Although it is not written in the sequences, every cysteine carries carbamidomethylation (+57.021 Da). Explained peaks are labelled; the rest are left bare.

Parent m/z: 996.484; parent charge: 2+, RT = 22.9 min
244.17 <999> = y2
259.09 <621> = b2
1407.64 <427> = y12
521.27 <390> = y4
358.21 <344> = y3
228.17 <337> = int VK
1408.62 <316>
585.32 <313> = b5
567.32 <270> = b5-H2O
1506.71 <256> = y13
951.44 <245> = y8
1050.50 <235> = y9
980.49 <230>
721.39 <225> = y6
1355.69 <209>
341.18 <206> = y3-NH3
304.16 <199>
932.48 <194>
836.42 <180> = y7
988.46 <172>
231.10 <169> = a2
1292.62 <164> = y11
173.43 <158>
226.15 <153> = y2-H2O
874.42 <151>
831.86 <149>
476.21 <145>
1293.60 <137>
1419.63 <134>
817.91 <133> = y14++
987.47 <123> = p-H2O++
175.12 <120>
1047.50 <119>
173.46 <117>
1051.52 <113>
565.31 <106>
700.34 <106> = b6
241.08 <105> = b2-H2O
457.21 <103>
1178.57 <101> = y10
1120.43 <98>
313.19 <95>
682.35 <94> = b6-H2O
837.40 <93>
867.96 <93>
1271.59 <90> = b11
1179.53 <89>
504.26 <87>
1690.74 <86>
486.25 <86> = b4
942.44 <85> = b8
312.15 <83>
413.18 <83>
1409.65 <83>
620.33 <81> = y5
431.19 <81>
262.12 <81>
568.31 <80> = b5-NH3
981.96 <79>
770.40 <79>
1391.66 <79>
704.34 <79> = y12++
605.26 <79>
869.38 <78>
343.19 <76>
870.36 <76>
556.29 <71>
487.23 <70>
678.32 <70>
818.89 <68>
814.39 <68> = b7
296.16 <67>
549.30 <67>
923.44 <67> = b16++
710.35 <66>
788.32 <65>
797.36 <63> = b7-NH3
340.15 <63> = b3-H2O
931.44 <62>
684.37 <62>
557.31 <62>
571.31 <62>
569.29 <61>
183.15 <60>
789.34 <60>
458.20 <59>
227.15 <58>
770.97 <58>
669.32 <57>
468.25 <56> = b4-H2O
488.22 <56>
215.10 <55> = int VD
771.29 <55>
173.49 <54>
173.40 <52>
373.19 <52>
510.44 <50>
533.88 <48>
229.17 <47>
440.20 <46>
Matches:
- EEVKVDNQVDDTVYNPK - 0.99
Mods: none | Chemical formula: C85H134N22O33 | Theoretical neutral mass: 1990.9484 Da | Explained intensity: 54% | Backbone bonds with an ion: 15 of 16 | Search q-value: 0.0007 | Protein match: DegT/DnrJ/EryC1/StrS aminotransferase family protein (degT, D5RFH1) | Species: Fusobacterium nucleatum | Neutral mass: 1990.953 Da | Order not fixed by the main ion series: none

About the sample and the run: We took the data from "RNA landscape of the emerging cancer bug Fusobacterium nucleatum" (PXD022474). The sample was taken from Fusobacterium nucleatum subsp. nucleatum ATCC 23726. The enzyme used for digestion was trypsin. Acquired on Orbitrap Fusion with HCD.